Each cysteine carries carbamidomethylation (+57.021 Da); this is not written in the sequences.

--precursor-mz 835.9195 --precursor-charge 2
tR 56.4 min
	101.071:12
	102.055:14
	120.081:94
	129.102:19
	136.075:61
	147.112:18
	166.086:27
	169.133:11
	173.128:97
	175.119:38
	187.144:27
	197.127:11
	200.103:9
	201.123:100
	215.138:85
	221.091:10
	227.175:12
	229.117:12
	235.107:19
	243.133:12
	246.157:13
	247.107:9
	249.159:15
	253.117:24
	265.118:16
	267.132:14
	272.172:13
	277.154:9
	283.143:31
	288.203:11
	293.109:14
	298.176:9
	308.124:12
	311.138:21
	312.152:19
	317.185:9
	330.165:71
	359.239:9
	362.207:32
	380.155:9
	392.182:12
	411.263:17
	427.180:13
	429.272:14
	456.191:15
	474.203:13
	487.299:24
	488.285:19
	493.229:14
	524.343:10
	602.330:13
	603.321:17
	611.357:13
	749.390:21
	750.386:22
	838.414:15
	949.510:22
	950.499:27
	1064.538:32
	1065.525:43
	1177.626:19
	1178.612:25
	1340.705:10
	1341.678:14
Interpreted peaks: 175.119 (y1 +R) | 246.157 (y2 +A) | 359.239 (y3 +I) | 488.285 (y4 +Q(deam)) | 603.321 (y5 +N(deam)) | 750.386 (y6 +F) | 950.499 (y8 +LS) | 1065.525 (y9 +D) | 1178.612 (y10 +L) | 1341.678 (y11 +Y) | 201.123 (b2 +SL) | 330.165 (b3 +E) | 493.229 (b4 +Y) | 312.152 (b3-H2O) | 173.128 (a2) | 215.138 (int. LE-CO) | 229.117 (int. LD) | 235.107 (int. SF) | 243.133 (int. LE) | 249.159 (int. YL-CO) | 277.154 (int. YL) | 392.182 (int. YLD) | 102.055 (immonium E) | 120.081 (immonium F) | 136.075 (immonium Y)
Peptide: SLEYLDLSFN(deam)Q(deam)IAR - 0.85 / another sequence or form - 0.15
Formula: C75H115N17O26; Calculated monoisotopic mass: 1669.8199 Da; Share of listed intensity explained: 58%; Bond coverage: 11 of 13; From protein: Lumican (LUM, P51884); Location: 185-198; Organism: Homo sapiens; Precursor neutral mass: 1669.824 Da; Residues the ladder does not order: S1-L2, L7-S8

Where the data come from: Species sampled: Homo sapiens. Sample conditions: material: dental calculus; extract: EDTA demineralization, FASP tryptic digest. Proteolysis: trypsin. Spectrometer: Q Exactive HF.